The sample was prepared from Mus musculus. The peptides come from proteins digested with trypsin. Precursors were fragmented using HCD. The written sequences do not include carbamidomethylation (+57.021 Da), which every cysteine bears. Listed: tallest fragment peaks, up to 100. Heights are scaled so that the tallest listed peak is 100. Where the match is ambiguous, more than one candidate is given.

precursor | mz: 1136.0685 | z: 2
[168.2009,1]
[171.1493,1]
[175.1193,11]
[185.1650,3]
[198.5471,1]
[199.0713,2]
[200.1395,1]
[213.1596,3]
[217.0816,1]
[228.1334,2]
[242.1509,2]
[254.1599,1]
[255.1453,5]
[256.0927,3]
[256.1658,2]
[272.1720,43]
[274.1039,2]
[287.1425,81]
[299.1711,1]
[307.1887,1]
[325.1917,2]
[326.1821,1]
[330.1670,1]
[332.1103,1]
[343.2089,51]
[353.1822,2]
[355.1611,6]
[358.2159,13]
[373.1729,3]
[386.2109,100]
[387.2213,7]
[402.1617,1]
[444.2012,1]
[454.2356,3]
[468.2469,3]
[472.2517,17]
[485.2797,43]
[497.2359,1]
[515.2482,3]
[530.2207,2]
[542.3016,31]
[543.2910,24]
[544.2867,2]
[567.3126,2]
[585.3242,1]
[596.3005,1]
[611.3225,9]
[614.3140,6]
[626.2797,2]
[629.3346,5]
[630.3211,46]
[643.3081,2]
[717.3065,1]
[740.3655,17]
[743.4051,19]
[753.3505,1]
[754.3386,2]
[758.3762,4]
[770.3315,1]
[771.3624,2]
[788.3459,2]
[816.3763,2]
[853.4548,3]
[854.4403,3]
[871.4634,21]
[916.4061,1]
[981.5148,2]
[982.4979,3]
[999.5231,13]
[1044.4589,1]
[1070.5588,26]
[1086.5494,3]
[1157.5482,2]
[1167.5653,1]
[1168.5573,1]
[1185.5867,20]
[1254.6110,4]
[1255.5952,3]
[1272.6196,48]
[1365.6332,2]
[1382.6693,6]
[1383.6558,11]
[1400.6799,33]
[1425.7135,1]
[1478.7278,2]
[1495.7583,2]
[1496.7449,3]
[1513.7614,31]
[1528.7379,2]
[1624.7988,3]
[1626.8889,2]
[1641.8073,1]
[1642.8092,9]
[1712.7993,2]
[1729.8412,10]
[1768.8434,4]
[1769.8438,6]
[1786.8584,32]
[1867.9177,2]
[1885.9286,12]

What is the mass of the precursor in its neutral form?
2270.122 Da; that is (m/z − 1.00728) times 2.

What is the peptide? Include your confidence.
[Acetyl]-MLVVGSELQSDAQQLSAEAPR (high)

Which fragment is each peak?
386.2109 is b3 | 287.1425 is b2 | 343.2089 is y3 | 1272.6196 is b12 | 630.3211 is y6 | 485.2797 is b4 | 272.1720 is y2 | 1400.6799 is b13 | 1786.8584 is y17 | 542.3016 is b5 | 1513.7614 is y14 | 1070.5588 is y10 | 543.2910 is y5 | 871.4634 is b8 | 1185.5867 is y11 | 743.4051 is y7 | 472.2517 is y4 | 740.3655 is b7-H2O | 999.5231 is b9 | 358.2159 is a3 | 1885.9286 is y18 | 1383.6558 is b13-NH3 | 175.1193 is y1 | 1729.8412 is y16 | 1642.8092 is y15 | 611.3225 is b6-H2O | 1382.6693 is b13-H2O | 1769.8438 is y17-NH3 | 255.1453 is y2-NH3 | 629.3346 is b6 | 1254.6110 is b12-H2O | 758.3762 is b7 | 1768.8434 is y17-H2O | 1086.5494 is b10 | 373.1729 is int. VGSE | 213.1596 is int. LV | 1255.5952 is b12-NH3 | 982.4979 is b9-NH3 | 1624.7988 is b15-NH3 | 185.1650 is int. LV-CO | 1496.7449 is y14-NH3 | 854.4403 is y8-NH3 | 853.4548 is b8-H2O | 256.0927 is int. GSE-H2O | 1495.7583 is y14-H2O | 1867.9177 is y18-H2O | 274.1039 is int. GSE | 256.1658 is int. VVG | 981.5148 is b9-H2O | 242.1509 is int. LQ | 199.0713 is int. SE-H2O | 1712.7993 is y16-NH3 | 1528.7379 is b14 | 1168.5573 is y11-NH3 | 326.1821 is y3-NH3 | 254.1599 is y2-H2O | 1641.8073 is b15 | 330.1670 is int. SEL | 217.0816 is int. SE | 402.1617 is int. QSDA

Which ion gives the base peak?
The ion b3 gives the peak at m/z 386.2109; it corresponds to the first 3 residues (MLV), charge 1+.